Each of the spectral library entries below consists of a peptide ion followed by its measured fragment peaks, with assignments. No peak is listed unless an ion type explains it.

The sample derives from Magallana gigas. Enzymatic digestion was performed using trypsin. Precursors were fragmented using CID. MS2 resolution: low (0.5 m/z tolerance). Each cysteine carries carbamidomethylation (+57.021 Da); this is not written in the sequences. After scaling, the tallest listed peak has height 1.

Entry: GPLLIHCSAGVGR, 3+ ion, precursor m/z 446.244
268.22; 0.111 [b3]
381.35; 0.144 [b4]
388.35; 0.252 [y4]
422.38; 0.283 [y8^2+]
459.36; 0.124 [y5]
475.44; 0.217 [b9^2+]
478.90; 1.000 [y9^2+]
535.46; 0.799 [y10^2+]
592.00; 0.894 [y11^2+]
How sure: 0.99

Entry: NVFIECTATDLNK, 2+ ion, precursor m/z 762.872
361.31; 0.430 [b3]
474.31; 0.197 [b4]
489.35; 0.285 [y4]
590.35; 0.327 [y5]
603.34; 0.212 [b5]
656.47; 0.631 [y11^2+]
661.40; 0.192 [y6]
754.05; 0.732 [prec-H2O^2+]
917.48; 0.119 [b8-H2O]
918.50; 0.260 [b8-NH3]
919.54; 0.183 [b8-NH3 iso1]
922.51; 0.466 [y8]
923.55; 0.147 [y8 iso1]
935.47; 0.173 [b8]
1036.50; 0.183 [b9]
1037.53; 0.117 [b9 iso1]
1051.49; 1.000 [y9]
1052.46; 0.295 [y9 iso1]
1164.56; 0.543 [y10]
1165.57; 0.227 [y10 iso1]
1264.59; 0.174 [b11]
1311.64; 0.767 [y11]
1312.67; 0.448 [y11 iso1]
1378.62; 0.173 [b12]
How sure: 0.99

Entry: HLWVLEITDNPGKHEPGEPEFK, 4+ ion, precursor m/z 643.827
294.23; 0.119 [y2]
520.36; 0.163 [y4]
536.40; 0.116 [b4]
590.93; 1.000 [b15^3+]
623.15; 0.544 [b16^3+]
676.54; 0.111 [y12^2+]
706.39; 0.116 [y6]
733.52; 0.179 [y13^2+]
760.61; 0.639 [b20^3+ or b6-H2O]
778.55; 0.164 [b6]
790.83; 0.149 [y14^2+]
803.34; 0.440 [y7]
804.41; 0.184 [y7 iso1]
841.62; 0.333 [y15^2+]
885.55; 0.296 [b15^2+]
891.54; 0.098 [b7]
How sure: 0.99